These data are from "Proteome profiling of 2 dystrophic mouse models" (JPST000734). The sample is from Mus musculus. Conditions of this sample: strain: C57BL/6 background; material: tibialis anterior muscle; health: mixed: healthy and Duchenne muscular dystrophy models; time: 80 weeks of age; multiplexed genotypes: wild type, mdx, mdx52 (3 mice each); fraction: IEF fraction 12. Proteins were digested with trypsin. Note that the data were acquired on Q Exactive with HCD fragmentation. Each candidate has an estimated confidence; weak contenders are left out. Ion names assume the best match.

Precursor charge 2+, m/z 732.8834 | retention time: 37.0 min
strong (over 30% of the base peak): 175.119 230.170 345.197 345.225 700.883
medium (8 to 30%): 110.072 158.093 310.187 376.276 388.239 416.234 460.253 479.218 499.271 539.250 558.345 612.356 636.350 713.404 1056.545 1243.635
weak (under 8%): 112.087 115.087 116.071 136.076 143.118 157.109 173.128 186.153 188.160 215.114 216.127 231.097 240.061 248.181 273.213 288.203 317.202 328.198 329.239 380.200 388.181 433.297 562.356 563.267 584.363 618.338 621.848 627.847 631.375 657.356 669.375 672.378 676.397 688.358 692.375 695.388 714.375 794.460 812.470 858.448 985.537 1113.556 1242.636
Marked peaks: [(345.225, "y3+"), (175.119, "y1+"), (700.883, "prec-CH4SO++"), (230.170, "cleaved tag"), (345.197, "b1+"), (499.271, "b3-CH4SO+"), (1056.545, "b8-CH4SO+"), (158.093, "y1-NH3+"), (612.356, "b4-CH4SO+"), (713.404, "b5-CH4SO+"), (416.234, "b2+"), (460.253, "y4+"), (388.239, "a2+"), (317.202, "a1+"), (812.470, "b6-CH4SO+"), (112.087, "imm R-NH3"), (1113.556, "b9-CH4SO+"), (688.358, "y6+"), (288.203, "y2+"), (157.109, "y1-H2O+"), (985.537, "y9-CH4SO+"), (563.267, "b3+"), (328.198, "y3-NH3+")]
Assignment: [TMT6plex]-DAM[Oxidation]ITVEDGIR
Estimated confidence: firm
PTMs: a TMT 6/10/11-plex tag on the N-terminus and oxidation on M3 | Chemical formula: C58[13C]4H106N15[15N]O22S | Calculated monoisotopic mass: 1463.7493 Da | Share of listed intensity explained: 64% | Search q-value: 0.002 | From protein: Epidermal growth factor receptor kinase substrate 8 (Eps8, Q08509) | Residues: 79-89 | Protein's organism: Mus musculus | Observed mass: 1463.752 Da